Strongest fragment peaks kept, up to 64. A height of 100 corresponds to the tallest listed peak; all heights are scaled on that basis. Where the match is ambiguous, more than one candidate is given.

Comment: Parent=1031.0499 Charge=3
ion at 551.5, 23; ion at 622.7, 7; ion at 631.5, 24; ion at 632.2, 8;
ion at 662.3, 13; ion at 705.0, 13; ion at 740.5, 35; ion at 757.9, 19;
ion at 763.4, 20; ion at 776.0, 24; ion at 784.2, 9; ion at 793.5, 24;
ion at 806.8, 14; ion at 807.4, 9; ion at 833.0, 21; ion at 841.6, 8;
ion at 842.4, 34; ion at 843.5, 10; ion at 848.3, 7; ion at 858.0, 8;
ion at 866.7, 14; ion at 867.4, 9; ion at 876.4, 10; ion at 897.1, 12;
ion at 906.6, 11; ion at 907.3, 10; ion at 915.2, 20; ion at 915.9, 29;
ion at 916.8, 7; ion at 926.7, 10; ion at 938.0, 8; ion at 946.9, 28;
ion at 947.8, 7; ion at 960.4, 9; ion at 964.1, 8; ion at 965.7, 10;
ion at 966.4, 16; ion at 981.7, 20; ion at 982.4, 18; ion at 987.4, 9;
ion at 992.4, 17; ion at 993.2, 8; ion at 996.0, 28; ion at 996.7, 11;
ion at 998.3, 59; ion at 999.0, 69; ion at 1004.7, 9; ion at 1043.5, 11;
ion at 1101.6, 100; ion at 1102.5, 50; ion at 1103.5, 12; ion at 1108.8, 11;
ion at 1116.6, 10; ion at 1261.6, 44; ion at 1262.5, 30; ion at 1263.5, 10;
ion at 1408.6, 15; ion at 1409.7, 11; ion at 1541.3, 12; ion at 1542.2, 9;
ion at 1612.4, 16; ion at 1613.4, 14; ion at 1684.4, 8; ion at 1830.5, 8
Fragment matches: 763.4 (y7) | 876.4 (y8 +L) | 1101.6 (y10 +PQ) | 551.5 (y10(2+)) | 1261.6 (y11 +C[Carbamidomethyl]) | 631.5 (y11(2+)) | 1408.6 (y12 +F) | 705.0 (y12(2+)) | 740.5 (y13(2+) +A) | 776.0 (y14(2+) +A) | 897.1 (y16(2+) +EL) | 1541.3 (b12) | 1612.4 (b13 +A) | 806.8 (b13(2+)) | 842.4 (b14(2+) +A) | 1830.5 (b15 +F) | 915.9 (b15(2+)) | 996.0 (b16(2+) +C[Carbamidomethyl]) | 757.9 (b13-98(2+)) | 793.5 (b14-98(2+)) | 946.9 (b16-98(2+)) | 998.3 (p-98(3+)) | 1102.5 (y10 M+1) | 1262.5 (y11 M+1) | 1409.7 (y12 M+1) | 1542.2 (b12 M+1) | 1613.4 (b13 M+1)
Proposed peptide: ATDS[Phospho]HS[Phospho]DS[Phospho]EEELAAFC[Carbamidomethyl]PQLDDSTVAR
Chance of being right: 35%
Next best: AT[Phospho]DS[Phospho]HSDS[Phospho]EEELAAFC[Carbamidomethyl]PQLDDSTVAR - 15%; AT[Phospho]DSHS[Phospho]DS[Phospho]EEELAAFC[Carbamidomethyl]PQLDDSTVAR - 15%; AT[Phospho]DS[Phospho]HS[Phospho]DSEEELAAFC[Carbamidomethyl]PQLDDSTVAR - 15%
Protein's organism: Mus musculus | Observed mass: 3090.128 Da

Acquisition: In terms of species, the sample is from Mus musculus. Global hippocampal phosphoproteome profiling of the 5XFAD familial Alzheimer's disease mouse model versus wild-type mice across three ages (three, six and nine months) with equal numbers of males and females. These runs belong to the nine-month time point. The sample: material: hippocampus; time: 9 months of age; extract: TiO2-enriched phosphopeptides. Proteolysis was carried out with trypsin. Measured on LTQ Orbitrap Elite (CID). Fragments were measured at unit resolution, so match them within 0.5 m/z.